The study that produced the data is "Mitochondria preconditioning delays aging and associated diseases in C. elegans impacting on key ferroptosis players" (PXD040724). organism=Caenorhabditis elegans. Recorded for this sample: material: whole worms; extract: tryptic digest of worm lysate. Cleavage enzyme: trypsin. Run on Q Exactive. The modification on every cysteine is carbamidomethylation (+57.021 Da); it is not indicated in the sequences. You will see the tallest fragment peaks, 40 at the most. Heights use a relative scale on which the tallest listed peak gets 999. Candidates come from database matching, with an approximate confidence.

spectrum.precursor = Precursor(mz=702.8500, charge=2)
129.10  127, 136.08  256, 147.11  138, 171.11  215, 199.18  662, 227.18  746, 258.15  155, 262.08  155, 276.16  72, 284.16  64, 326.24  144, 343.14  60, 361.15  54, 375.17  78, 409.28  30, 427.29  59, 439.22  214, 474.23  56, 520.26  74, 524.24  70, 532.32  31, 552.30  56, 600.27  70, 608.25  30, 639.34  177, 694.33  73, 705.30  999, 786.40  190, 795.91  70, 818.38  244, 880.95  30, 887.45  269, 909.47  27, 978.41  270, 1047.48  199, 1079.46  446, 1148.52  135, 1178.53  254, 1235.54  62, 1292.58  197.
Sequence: LIVTCLPSCGER, probability 0.99
Modifications: only the fixed ones | Chemical formula: C58H101N17O19S2 | Theoretical neutral mass: 1403.6901 Da | Precursor mass error: -3.3 ppm | Matched intensity: 60% | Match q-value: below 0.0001 | Taxon: Caenorhabditis elegans | Measured neutral mass: 1403.685 Da
Peak annotations: {"705.30": "y6+", "227.18": "b2+", "199.18": "a2+", "1079.46": "y9+", "978.41": "y8+", "1178.53": "y10+", "818.38": "y7+", "262.08": "internal TC", "326.24": "b3+", "375.17": "internal TCL", "694.33": "prec-NH3++", "343.14": "internal VTC-H2O", "427.29": "b4+", "474.23": "internal IVTC", "361.15": "internal VTC", "608.25": "y5+", "409.28": "b4-H2O+"}
Looks chimeric with: IGSTCTFSIYEK, charge 2, m/z 703.34; its peaks: y1+ 147.11, b2+ 171.11, b3+ 258.15, y2+ 276.16, y3+ 439.22, y4+ 552.30, y5+ 639.34, y6+ 786.40, y7+ 887.45, y8+ 1047.48, y9+ 1148.52, y11+ 1292.58